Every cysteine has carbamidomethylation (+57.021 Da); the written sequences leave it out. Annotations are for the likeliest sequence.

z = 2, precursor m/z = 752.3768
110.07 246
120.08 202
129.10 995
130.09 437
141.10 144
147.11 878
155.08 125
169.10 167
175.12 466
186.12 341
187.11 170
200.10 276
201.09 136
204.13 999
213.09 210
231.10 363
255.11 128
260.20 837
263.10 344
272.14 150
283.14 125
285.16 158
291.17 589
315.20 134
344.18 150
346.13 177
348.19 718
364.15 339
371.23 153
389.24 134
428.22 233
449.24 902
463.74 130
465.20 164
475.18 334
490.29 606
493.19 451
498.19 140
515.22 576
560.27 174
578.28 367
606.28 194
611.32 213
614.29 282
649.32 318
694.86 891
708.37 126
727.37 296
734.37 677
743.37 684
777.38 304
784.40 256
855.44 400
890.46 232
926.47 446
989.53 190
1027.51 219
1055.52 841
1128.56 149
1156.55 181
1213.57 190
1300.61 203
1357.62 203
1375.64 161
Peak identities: y(1) 147.11; y(2) 204.13; y(3) 291.17; y(4) 348.19; y(5) 449.24; y(6) 578.28; y(7) 649.32; y(9) 777.38; y(10) 890.46; y(11) 989.53; y(14)^2+ 694.86; b(2) 272.14; b(4) 515.22; b(5) 614.29; b(6) 727.37; b(7) 784.40; b(8) 855.44; b(8)^2+ 428.22; b(9) 926.47; b(9)^2+ 463.74; b(10) 1055.52; b(11) 1156.55; b(12) 1213.57; b(13) 1300.61; b(14) 1357.62; y(1)-18 129.10; y(1)-17 130.09; y(2)-18 186.12; y(2)-17 187.11; y(6)-18 560.27; b(2)-17 255.11; b(4)-17 498.19; a(11) 1128.56; prec-18^2+ 743.37; int(GAA) 200.10; int(AE) 201.09; int(ET-18) 213.09; int(ET) 231.10
Matches:
- DRQDVLGAAETGSGK, probability 99%
Monoisotopic mass: 1502.7325 Da
Bonds covered: 13 of 14
Protein: ATP-dependent RNA helicase (CELE_F55F8.2, P91340)
Position in protein: 192-206
Measured neutral mass: 1502.739 Da
Order not fixed by the main ion series: Q3-D4

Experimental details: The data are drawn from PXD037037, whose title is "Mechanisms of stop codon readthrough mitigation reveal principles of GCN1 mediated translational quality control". The study covers Caenorhabditis elegans and Homo sapiens. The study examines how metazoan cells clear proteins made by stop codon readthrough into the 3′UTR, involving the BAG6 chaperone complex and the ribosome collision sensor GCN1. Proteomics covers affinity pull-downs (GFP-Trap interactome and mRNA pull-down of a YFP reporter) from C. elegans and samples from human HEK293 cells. Enzyme: trypsin. The peptide ions were fragmented by HCD; the mass spectrometer was Q Exactive HF.